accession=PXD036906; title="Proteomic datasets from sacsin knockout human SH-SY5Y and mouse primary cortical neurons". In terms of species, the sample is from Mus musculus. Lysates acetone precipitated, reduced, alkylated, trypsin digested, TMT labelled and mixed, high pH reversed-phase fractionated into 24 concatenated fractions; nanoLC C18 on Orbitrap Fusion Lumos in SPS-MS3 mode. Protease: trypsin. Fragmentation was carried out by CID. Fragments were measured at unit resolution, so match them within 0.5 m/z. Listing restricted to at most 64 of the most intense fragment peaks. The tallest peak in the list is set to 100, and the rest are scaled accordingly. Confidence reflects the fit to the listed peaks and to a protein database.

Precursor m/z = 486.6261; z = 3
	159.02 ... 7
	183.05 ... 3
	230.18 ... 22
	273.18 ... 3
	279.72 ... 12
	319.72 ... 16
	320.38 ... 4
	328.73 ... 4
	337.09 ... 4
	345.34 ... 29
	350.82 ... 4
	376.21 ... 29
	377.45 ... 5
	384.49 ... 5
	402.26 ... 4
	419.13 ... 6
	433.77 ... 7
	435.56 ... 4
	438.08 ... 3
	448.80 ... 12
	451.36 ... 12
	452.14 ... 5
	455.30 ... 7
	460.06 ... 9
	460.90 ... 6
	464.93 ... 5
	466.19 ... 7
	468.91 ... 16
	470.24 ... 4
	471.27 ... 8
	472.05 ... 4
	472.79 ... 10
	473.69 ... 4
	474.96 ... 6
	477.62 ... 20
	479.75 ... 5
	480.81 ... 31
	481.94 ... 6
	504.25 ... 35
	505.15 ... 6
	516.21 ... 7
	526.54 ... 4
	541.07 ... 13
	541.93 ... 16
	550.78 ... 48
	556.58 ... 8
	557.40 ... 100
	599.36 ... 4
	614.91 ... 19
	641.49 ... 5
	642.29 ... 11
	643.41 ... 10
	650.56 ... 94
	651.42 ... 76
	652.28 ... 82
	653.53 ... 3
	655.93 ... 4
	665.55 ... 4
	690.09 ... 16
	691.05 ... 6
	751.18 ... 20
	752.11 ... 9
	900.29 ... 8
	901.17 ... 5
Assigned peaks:
* 557.40 = y7++
* 504.25 = y2+
* 480.81 = precursor-H2O+++
* 376.21 = y1+
* 477.62 = b6++
* 468.91 = b6-H2O++
* 541.93 = b7++
* 279.72 = b3++
* 159.02 = W immonium
* 505.15 = y2+ isotope
Rank 1: (+229.16)-DGRPLWQK(+229.16) (confident)
Mods: a TMT 6/10/11-plex tag on the N-terminus and a TMT 6/10/11-plex tag on K8 | Calculated mass: 1456.8556 Da | Precursor error: +0.6 ppm | Share of listed intensity explained: 28% | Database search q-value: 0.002 | Observed mass: 1456.856 Da